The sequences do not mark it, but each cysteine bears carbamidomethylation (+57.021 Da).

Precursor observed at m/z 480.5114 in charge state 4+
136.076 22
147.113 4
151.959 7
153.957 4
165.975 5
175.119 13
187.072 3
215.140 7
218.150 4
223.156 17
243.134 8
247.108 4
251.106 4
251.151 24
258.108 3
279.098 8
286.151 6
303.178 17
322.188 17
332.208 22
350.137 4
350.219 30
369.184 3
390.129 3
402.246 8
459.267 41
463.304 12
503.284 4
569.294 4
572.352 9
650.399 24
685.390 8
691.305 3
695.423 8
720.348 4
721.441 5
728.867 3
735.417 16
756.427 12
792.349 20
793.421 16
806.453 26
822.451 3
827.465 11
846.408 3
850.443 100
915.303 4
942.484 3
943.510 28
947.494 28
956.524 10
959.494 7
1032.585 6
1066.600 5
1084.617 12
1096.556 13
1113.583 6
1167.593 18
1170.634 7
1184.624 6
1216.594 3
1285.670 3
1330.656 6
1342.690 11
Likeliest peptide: HIVINGDNLHAYLGVQR (high)
Modified residues: none
Elemental formula: C85H135N27O24
Calculated monoisotopic mass: 1918.0173 Da
Explained intensity: 52%
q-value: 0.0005
Precursor neutral mass: 1918.016 Da
Order not shown by the fragments: H1-I2, N8-L9
Labelled peaks: 136.076 immonium Y; 175.119 y1; 223.156 a2; 251.151 b2; 286.151 y2-NH3; 303.178 y2; 322.188 int(LHA); 332.208 b3-H2O; 350.219 b3; 402.246 y3; 459.267 y4; 463.304 b4; 572.352 y5; 728.867 y13++; 735.417 y6; 806.453 y7; 846.408 b8-NH3; 943.510 y8; 959.494 b9-NH3; 1096.556 b10-NH3; 1113.583 b10; 1167.593 b11-NH3; 1170.634 y10; 1184.624 b11; 1285.670 y11; 1330.656 b12-NH3; 1342.690 y12

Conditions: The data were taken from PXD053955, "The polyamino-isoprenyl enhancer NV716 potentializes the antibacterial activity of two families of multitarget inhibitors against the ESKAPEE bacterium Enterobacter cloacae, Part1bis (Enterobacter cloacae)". The sample originates from Enterobacter cloacae. Recorded for this sample: strain: ATCC 23355; material: cell lysate; extract: streptavidin enrichment of click-labelled proteins. Protease: trypsin. Instrument of acquisition: Q Exactive Plus. Multiply charged fragments may be listed at their singly charged m/z, since the data were charge-deconvoluted.